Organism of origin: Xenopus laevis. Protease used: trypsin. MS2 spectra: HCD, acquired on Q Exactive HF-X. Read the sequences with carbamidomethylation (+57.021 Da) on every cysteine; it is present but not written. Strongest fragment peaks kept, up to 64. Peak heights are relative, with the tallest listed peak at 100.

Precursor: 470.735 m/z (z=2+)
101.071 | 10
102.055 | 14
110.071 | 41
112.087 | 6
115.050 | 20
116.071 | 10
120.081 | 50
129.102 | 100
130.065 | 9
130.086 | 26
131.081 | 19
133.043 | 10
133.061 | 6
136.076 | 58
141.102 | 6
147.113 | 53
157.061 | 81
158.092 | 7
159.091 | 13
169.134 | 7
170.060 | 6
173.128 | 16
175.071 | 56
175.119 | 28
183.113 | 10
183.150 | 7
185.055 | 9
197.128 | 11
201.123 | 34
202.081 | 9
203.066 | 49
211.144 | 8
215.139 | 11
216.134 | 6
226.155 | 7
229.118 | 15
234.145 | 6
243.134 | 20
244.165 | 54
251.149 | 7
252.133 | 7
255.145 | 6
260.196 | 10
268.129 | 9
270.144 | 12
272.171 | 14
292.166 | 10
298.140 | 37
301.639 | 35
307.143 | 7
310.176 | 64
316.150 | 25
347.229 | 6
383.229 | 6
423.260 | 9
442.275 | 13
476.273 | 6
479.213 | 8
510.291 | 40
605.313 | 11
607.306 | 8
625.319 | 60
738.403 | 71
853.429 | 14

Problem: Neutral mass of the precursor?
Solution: The calculation (m/z − 1.00728) × 2 returns 939.455 Da.

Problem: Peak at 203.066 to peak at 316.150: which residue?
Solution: The interval measures 113.084 and matches leucine or isoleucine (L/I), residue mass 113.084.

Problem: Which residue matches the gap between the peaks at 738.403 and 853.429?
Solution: A gap of 115.026 fits asparagine (N) with deamidation, residue mass 115.027.

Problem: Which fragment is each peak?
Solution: y1 = 147.11, y2 = 310.18, y3 = 423.26, y4 = 510.29, y5 = 625.32, y6 = 738.40, y7 = 853.43, b2 = 203.07, b3 = 316.15, y1-18 = 129.10, y1-17 = 130.09, y2-18 = 292.17, y5-18 = 607.31, b2-18 = 185.06, b3-18 = 298.14, a2 = 175.07, int SL-28 = 173.13, int SL-18 = 183.11, int SL = 201.12, int N[+0.9840]L = 229.12, int DSLY = 479.21, immonium Y = 136.08

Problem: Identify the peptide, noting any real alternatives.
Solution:
1) SN[+0.9840]LDSLYK 99%

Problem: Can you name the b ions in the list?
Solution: b2 and b3.

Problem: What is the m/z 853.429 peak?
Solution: The ion y7 gives the peak at m/z 853.429; it corresponds to the last 7 residues (NLDSLYK), charge 1+.